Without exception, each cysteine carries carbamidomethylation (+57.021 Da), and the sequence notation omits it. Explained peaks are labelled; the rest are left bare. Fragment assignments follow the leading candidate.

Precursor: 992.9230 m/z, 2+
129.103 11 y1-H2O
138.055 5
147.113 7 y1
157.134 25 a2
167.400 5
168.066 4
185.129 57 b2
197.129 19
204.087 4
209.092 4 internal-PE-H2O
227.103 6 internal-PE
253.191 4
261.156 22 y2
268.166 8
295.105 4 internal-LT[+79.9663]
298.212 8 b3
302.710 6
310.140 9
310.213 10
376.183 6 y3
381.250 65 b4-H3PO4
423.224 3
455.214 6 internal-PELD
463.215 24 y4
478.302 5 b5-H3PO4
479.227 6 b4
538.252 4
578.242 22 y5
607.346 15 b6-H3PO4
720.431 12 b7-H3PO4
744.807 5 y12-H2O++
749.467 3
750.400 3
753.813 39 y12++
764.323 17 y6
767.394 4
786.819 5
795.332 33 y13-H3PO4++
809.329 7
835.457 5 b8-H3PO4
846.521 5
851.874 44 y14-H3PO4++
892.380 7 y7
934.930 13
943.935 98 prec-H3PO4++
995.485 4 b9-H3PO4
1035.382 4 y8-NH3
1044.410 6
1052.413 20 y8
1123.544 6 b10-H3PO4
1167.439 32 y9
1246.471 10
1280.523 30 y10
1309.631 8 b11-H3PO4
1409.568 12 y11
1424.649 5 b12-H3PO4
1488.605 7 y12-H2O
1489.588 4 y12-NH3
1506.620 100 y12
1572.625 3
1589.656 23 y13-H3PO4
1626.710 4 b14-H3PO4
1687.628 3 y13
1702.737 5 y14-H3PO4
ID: ALLT[+79.9663]PELDCQWDSDNK (prob. 0.99)
Elemental formula: C81H126N21O33PS; Calculated mass: 1983.8285 Da; Mass error: +1.5 ppm; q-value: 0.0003; Protein: DmX-like protein 2 (DMXL2, Q8TDJ6); Location: 673-688; Organism: Homo sapiens; Precursor neutral mass: 1983.831 Da; Stretches of unproven order: A1-L2

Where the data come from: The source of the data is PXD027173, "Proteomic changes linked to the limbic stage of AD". Organism of origin: Homo sapiens. Sample conditions: material: brain tissue, hippocampal formation; clinical group: Alzheimer's disease (Braak stage III-IV); extract: Fe(III)-IMAC phosphopeptide enrichment. The protein sample was treated with trypsin for digestion. Recorded with HCD fragmentation (instrument: Q Exactive HF).